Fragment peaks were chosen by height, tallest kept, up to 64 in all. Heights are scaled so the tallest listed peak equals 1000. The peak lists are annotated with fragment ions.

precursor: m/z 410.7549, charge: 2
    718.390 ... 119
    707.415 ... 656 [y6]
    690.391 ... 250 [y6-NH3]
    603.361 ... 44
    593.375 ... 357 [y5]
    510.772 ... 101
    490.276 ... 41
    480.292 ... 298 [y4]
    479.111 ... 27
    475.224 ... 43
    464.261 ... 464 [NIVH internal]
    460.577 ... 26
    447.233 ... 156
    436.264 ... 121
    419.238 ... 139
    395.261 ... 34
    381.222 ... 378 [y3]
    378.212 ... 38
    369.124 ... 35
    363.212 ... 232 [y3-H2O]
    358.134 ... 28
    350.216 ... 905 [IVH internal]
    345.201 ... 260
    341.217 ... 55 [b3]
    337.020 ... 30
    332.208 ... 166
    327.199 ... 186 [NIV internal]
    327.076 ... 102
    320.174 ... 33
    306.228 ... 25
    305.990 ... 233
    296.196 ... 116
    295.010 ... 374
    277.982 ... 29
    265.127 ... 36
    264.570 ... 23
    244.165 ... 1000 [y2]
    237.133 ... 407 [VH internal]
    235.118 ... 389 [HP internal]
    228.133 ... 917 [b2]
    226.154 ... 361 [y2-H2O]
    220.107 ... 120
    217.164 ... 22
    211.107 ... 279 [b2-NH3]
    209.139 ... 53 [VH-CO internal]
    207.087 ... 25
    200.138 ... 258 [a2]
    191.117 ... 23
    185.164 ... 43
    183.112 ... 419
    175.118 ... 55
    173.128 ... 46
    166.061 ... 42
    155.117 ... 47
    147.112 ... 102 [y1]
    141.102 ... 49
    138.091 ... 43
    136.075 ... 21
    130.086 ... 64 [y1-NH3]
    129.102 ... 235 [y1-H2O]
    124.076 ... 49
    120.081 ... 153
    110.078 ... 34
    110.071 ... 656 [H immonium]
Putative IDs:
  INIVHPK, probability 0.99
Mods: none | Chemical formula: C38H65N11O9 | Error: -1.7 ppm | Matched intensity: 70% | Bonds covered: 6 of 6 | Order not fixed by the main ion series: none

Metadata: Taxon: Homo sapiens. Fragmentation type: HCD.